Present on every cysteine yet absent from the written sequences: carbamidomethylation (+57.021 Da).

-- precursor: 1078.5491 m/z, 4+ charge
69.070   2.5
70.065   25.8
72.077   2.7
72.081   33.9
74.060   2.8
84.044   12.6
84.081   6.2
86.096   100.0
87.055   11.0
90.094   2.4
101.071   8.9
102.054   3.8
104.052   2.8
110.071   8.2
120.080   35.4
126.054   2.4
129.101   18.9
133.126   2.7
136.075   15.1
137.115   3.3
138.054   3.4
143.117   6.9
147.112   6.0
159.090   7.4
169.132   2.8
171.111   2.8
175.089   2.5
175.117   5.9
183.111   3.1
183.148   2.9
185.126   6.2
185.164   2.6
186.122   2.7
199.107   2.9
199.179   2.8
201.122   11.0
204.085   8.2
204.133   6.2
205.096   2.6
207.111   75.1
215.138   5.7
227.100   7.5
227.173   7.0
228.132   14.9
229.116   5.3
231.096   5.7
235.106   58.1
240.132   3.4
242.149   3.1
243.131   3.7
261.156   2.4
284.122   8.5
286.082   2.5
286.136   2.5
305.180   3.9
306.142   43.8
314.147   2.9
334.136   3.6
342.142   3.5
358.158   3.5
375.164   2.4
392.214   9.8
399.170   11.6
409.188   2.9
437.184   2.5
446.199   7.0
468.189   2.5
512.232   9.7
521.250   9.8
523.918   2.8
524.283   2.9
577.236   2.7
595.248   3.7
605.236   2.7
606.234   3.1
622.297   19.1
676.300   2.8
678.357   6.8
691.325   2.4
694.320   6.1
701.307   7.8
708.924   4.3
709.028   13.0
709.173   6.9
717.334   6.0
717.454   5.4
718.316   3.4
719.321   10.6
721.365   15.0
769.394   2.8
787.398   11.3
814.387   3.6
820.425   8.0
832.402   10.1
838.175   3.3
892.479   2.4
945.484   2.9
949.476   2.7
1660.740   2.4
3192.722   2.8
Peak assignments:
147.112 → y1
74.060 → y1^2+
204.133 → y2
305.180 → y3
392.214 → y4
521.250 → y5
622.297 → y6
721.365 → y7
820.425 → y8
949.476 → y9
787.398 → y15^2+
235.106 → b2
306.142 → b3
437.184 → b4
595.248 → b6
694.320 → b7
129.101 → y1-18
186.122 → y2-18
577.236 → b6-18
676.300 → b7-18
207.111 → a2
409.188 → a4
143.117 → AV-28 internal
171.111 → AV internal
183.111 → LS-18 internal
199.107 → PT internal
201.122 → LS internal
215.138 → IT internal
227.100 → PE internal
229.116 → ID internal
231.096 → TE internal
243.131 → EL internal
284.122 → PEG internal
286.136 → EGV internal
358.158 → DLE internal
512.232 → PEGID internal
70.065 → Imm-P
72.081 → Imm-V
84.044 → Imm-E-18
84.081 → Imm-K-17
86.096 → Imm-L/I
101.071 → Imm-Q
102.054 → Imm-E
104.052 → Imm-M
120.080 → Imm-F
Putative IDs:
#1 SFAMSAVITEGVKPTLSELEKFEDQPEGIDLEVVTESTGK, 0.90
PTMs: none | Share of listed intensity explained: 70% | Source protein: Transcription elongation factor SPT5 (SUPT5H, O00267) | Residues: 375-414

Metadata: The sample was sourced from Homo sapiens. Experimental condition: strain: U2OS; material: cells; method: SILAC labelling, Q Exactive. Protein cleavage by trypsin. Fragmentation: HCD.